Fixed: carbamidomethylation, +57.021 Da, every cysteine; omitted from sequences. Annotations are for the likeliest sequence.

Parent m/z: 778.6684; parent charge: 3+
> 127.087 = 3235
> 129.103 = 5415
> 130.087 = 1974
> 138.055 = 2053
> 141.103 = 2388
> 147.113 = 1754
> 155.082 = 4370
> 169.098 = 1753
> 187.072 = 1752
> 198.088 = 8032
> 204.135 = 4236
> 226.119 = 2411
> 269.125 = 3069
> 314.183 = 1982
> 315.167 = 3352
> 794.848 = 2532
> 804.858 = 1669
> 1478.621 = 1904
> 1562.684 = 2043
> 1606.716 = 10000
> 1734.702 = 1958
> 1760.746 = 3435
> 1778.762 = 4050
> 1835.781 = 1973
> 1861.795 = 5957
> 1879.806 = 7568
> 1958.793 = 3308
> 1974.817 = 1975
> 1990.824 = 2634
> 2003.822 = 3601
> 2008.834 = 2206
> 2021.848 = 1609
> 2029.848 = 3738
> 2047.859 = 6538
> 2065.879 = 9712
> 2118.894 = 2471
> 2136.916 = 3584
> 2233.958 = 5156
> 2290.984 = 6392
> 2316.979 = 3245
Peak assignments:
129.10 y1-H2O+
155.08 b2+
204.14 y2+
315.17 y3-NH3+
127.09 a2+
226.12 b3+
314.18 y3-H2O+
130.09 y1-NH3+
147.11 y1+
Best match: GPAGETGDSGPVGPAGAT(ph)GAQGEQGK with an M+1 precursor (prob. 0.45) or GPAGET(ph)GDSGPVGPAGATGAQ(deam)GEQGK (prob. 0.05) or none of these (prob. 0.50)

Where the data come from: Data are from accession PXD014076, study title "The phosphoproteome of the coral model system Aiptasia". Source organism: Exaiptasia diaphana. The sample: material: whole anemones; extract: TiO2 phosphopeptide enrichment after high pH fractionation. The sample was digested using trypsin. Processing: isotope clusters collapsed and converted to charge 1; other peaks left as measured.